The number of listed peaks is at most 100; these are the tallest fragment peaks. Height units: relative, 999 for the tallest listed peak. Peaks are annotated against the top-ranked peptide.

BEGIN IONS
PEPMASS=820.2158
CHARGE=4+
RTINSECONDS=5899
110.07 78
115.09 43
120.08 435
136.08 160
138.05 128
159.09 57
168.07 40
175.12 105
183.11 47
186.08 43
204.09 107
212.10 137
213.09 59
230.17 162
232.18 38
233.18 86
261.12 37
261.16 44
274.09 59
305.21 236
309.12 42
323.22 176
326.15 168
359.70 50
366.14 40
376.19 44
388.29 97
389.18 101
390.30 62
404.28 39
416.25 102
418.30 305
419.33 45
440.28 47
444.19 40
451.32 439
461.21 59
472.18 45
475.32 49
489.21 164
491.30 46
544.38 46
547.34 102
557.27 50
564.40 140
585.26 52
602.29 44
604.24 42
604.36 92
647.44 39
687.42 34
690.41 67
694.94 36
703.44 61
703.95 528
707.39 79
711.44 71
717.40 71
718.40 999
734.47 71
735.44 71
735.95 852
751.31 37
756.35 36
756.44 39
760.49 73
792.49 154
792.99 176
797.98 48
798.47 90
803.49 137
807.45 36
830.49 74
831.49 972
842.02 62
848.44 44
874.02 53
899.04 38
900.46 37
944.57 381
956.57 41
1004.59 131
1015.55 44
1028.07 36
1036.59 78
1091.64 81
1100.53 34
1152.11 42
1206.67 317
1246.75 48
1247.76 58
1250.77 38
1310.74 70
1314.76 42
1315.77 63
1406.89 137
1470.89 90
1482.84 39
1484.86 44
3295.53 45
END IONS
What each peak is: 120.08 Imm-F, 136.08 Imm-Y, 212.10 internal PN, 213.09 internal DP, 261.16 internal IF, 305.21 tag ion, 326.15 internal PNN, 376.19 internal IFD, 390.30 a1+, 418.30 b1+, 451.32 y1+, 489.21 internal PNNY, 547.34 b2+, 564.40 y2+, 602.29 internal PNNYL, 604.36 b3+, 647.44 y3-CH4SO+, 687.42 y6++, 690.41 a4+, 703.95 y7-CH4SO++, 711.44 y3+, 718.40 b4+, 734.47 y4-CH4SO+, 735.95 y7++, 760.49 y8-CH4SO++, 792.49 y8++, 792.99 y8++ 13C, 798.47 y4+, 803.49 a5+, 831.49 b5+, 842.02 y9-CH4SO++, 874.02 y9++, 944.57 b6+, 1004.59 y12-CH4SO++, 1028.07 y12-NH3++, 1036.59 y12++, 1091.64 b7+, 1206.67 b8+, 1406.89 y7-CH4SO+, 1470.89 y7+
Proposed sequence: [+304.2071]-IEGNLIFDPNNYLPK[+304.2071]E[+14.0157]SM[+15.9949]LK[+304.2071], 90%
Error: +2.8 ppm | Matched intensity: 70% | Protein: Apolipoprotein B-100 (APOB, P04114) | Residues: 655-674 | Protein's organism: Homo sapiens

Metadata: Sample: Homo sapiens. The peptides result from digestion with trypsin. Precursors were fragmented using HCD; instrument: Orbitrap Exploris 480.